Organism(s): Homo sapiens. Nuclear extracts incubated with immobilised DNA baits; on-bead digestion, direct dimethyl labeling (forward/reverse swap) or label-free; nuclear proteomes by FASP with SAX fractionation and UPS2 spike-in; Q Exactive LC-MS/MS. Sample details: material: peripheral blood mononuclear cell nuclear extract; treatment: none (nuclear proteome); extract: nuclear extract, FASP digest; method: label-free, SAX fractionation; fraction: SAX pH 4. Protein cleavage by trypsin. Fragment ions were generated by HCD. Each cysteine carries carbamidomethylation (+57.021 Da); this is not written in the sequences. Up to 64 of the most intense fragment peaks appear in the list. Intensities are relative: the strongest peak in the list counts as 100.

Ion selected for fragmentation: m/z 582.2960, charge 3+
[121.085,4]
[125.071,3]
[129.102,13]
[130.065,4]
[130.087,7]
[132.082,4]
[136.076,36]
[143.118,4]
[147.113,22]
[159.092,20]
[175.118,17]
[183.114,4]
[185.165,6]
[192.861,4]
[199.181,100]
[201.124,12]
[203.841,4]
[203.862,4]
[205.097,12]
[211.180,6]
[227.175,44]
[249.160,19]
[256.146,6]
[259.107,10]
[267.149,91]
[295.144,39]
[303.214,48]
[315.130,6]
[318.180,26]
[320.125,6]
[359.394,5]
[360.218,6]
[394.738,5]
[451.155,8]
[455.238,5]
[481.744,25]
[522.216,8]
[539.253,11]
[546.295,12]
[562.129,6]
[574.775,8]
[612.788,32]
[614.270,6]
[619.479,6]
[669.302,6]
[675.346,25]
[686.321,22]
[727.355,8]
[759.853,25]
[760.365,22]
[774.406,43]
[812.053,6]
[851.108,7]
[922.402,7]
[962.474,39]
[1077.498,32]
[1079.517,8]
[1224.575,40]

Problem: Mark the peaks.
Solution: 175.118 y1, 199.181 a2, 227.175 b2, 267.149 FF-CO internal, 295.144 FF internal, 303.214 y2, 320.125 FDG internal, 481.744 y8++, 539.253 y9++, 546.295 y4, 612.788 y10++, 675.346 y5, 686.321 y11++, 759.853 y12++, 774.406 y6, 962.474 y8, 1077.498 y9, 1224.575 y10

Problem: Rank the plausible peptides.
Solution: LIFFFDGMVEQDKR
Confidence in the match: 0.99

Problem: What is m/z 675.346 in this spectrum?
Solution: m/z 675.346 represents y5, namely the last 5 residues (EQDKR), charge 1+.

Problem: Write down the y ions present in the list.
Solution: y1, y2, y4, y5, y6, y8, y9, y10, y11 and y12.

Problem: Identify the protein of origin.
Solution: Constitutive coactivator of peroxisome proliferator-activated receptor gamma (FAM120B, Q96EK7), residues 85 to 98.